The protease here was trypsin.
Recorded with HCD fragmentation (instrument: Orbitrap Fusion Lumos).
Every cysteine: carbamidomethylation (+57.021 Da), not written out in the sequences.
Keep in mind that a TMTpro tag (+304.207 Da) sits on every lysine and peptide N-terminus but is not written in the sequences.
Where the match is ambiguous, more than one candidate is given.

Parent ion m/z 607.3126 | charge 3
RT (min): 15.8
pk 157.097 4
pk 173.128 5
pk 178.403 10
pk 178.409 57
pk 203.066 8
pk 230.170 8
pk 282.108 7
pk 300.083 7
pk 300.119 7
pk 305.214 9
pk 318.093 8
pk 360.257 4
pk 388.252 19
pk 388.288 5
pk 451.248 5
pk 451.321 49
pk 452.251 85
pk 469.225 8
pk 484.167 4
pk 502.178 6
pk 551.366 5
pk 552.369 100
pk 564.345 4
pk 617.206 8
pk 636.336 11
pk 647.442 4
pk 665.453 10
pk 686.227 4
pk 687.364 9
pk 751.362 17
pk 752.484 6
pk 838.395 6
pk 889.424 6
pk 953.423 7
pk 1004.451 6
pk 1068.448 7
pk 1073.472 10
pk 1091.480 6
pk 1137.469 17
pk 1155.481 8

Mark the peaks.
int(SD) at 203.066, int(PSD-H2O) at 282.108, int(DSD-H2O) at 300.083, int(PSD) at 300.119, cleaved tag at 305.214, int(DSD) at 318.093, y1 at 451.321, b1 at 452.251, int(PSDSD) at 502.178, y2 at 552.369, int(PSDSDD) at 617.206, b3 at 636.336, y3-H2O at 647.442, y3 at 665.453, b4-CH4SO at 687.364, b4 at 751.362, y4 at 752.484, b5 at 838.395, b6-CH4SO at 889.424, b6 at 953.423, b7-CH4SO at 1004.451, b7 at 1068.448, b8-CH4SO at 1091.480, b8-H2O at 1137.469, b8 at 1155.481

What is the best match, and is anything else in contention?
1. M[Oxidation]PSDSDDSLTK [99%]

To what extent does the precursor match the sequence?
The theoretical value, m/z 607.3128, yields a relative error of -0.4 ppm.

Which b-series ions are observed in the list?
b1, b3, b4, b5, b6, b7 and b8.